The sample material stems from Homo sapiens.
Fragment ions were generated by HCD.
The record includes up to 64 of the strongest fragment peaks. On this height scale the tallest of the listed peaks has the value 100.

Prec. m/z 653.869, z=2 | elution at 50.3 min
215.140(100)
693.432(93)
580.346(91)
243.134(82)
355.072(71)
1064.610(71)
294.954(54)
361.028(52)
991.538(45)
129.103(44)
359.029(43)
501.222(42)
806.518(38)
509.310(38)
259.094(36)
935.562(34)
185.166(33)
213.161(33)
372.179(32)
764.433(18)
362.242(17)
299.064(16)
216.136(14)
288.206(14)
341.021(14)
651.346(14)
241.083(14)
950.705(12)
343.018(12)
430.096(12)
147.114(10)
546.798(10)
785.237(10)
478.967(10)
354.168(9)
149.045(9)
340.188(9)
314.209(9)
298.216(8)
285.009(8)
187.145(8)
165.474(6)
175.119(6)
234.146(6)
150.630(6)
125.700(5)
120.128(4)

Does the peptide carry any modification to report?
No, none to report.

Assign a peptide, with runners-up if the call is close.
1) LEEEIIAFSKK [98%]

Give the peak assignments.
147.114 = y1 | 362.242 = y3 | 509.310 = y4 | 580.346 = y5 | 693.432 = y6 | 806.518 = y7 | 935.562 = y8 | 1064.610 = y9 | 243.134 = b2 | 372.179 = b3 | 501.222 = b4 | 129.103 = y1-H2O | 354.168 = b3-H2O | 215.140 = a2 | 216.136 = int SK | 241.083 = int EE-H2O | 259.094 = int EE | 298.216 = int IIA

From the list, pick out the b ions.
b2, b3 and b4.

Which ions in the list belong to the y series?
y1, y3, y4, y5, y6, y7, y8 and y9.